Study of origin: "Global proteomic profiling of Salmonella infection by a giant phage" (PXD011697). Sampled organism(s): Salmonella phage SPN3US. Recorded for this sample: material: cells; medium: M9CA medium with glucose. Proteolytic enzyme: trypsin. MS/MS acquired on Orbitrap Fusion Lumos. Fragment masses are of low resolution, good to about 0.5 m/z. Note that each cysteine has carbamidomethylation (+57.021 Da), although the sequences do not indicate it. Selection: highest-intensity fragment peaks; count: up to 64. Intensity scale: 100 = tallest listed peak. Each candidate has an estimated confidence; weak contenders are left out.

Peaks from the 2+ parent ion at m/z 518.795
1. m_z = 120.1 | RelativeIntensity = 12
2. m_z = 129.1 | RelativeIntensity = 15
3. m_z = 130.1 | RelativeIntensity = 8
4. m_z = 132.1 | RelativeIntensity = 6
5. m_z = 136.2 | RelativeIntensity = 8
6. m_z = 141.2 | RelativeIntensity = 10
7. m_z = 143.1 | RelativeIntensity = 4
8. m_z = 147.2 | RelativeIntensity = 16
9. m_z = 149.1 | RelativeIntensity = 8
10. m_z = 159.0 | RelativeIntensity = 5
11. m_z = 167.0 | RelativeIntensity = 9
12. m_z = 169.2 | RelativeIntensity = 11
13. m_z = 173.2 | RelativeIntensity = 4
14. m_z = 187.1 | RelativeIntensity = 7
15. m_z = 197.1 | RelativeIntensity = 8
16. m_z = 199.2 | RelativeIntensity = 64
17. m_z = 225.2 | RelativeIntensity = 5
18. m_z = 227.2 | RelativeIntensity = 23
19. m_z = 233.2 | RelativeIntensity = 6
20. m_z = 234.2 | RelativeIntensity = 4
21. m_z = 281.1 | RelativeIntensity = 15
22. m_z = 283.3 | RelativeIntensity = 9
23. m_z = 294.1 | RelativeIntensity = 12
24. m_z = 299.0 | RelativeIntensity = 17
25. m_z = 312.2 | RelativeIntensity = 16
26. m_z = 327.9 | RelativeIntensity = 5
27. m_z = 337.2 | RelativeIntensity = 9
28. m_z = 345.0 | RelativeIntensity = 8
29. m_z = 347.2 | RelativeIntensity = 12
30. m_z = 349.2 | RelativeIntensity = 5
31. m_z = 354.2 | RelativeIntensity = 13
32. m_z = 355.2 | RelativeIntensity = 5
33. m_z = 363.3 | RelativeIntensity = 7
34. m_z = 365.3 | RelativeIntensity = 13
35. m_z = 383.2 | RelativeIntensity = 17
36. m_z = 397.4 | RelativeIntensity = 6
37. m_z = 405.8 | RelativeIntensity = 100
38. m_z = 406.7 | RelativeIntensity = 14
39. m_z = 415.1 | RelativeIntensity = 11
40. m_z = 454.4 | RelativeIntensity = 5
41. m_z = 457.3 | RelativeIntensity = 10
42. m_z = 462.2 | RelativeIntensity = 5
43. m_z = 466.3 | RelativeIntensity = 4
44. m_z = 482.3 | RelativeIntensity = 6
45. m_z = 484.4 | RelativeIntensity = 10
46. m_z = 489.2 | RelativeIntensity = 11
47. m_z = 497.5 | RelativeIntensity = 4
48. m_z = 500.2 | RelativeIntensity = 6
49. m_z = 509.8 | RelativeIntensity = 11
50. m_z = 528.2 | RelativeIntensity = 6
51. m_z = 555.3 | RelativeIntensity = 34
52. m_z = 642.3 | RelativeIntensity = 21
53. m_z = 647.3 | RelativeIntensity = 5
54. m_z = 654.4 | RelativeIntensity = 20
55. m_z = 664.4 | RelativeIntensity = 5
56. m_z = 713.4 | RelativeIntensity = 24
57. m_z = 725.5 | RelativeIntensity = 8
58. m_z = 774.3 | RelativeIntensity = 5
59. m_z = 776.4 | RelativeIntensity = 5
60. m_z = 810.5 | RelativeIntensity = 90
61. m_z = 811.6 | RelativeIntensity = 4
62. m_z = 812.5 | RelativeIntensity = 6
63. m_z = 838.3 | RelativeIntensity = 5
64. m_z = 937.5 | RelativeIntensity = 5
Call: ILPANAYFK (prob. 90%)
Modified residues: none; Chemical formula: C51H77N11O12; Theoretical neutral mass: 1035.5753 Da; Bond coverage: 7 of 8; Precursor neutral mass: 1035.575 Da; Stretches of unproven order: none
Identified fragments: 147.2: y1, 294.1: y2, 457.3: y3, 528.2: y4, 642.3: y5, 713.4: y6, 810.5: y7, 405.8: y7^2+, 227.2: b2, 129.1: y1-H2O, 725.5: b7-H2O, 199.2: a2, 509.8: prec-H2O^2+, 120.1: Imm-F, 136.2: Imm-Y, 811.6: y7 iso1